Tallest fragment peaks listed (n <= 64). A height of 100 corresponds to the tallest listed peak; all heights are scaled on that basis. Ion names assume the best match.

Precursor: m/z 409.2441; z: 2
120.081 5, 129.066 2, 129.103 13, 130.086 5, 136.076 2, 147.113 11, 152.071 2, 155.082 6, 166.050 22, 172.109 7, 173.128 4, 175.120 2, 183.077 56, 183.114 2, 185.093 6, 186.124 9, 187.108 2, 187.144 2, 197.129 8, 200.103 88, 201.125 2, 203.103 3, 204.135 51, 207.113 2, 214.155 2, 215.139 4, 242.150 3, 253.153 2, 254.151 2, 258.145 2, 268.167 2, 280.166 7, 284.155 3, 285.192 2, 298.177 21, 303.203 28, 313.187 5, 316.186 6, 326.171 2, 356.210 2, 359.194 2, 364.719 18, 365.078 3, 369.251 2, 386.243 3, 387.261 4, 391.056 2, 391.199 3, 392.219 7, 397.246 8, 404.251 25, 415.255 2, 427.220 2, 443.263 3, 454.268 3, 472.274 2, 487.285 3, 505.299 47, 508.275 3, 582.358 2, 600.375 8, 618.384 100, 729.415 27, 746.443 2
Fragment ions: 129.103 [y1-H2O+], 130.086 [y1-NH3+], 147.113 [y1+], 172.109 [a2+], 173.128 [internal-TV-CO], 183.077 [b2-NH3+], 183.114 [internal-TV-H2O], 185.093 [internal-TT-H2O], 186.124 [y2-H2O+], 187.108 [y2-NH3+], 187.144 [internal-LT-CO], 197.129 [internal-LT-H2O], 200.103 [b2+], 201.125 [internal-TV], 203.103 [internal-TT], 204.135 [y2+], 214.155 [internal-QL-CO], 215.139 [internal-LT], 242.150 [internal-QL], 253.153 [y5++], 258.145 [internal-TVG], 285.192 [a3+], 298.177 [internal-LTT-H2O], 303.203 [y3+], 313.187 [b3+], 316.186 [internal-LTT], 359.194 [internal-TTVG], 364.719 [y7-H2O++], 386.243 [y4-H2O+], 404.251 [y4+], 415.255 [internal-LTTV], 487.285 [y5-H2O+], 505.299 [y5+], 600.375 [y6-H2O+], 618.384 [y6+], 729.415 [y7-NH3+], 746.443 [y7+]
Assignment: AQLTTVGK
Est. probability: 99%
PTMs: none
Theoretical neutral mass: 816.4705 Da
Error: +3.8 ppm
Bonds covered: 7 of 7
Source protein: Adenylosuccinate lyase (ADSL, P30566)
Location: 163-170
Taxon: Homo sapiens
Precursor neutral mass: 816.474 Da
Cleavage: one end was not made by the enzyme

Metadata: The sample material stems from Homo sapiens. The study looks for proteins that interact with STING under hypoxia in a breast cancer cell line, using anti-Flag immunoprecipitation of Flag-STING followed by gel separation and LC-MS/MS. It also maps phosphorylation of purified ADSL by IKKβ in an in vitro kinase assay. Experimental condition: strain: BT-549; material: cells; genotype: Flag-STING expression; treatment: anti-Flag immunoprecipitation. Protease for the digest: trypsin. Acquired on LTQ Orbitrap Elite with HCD.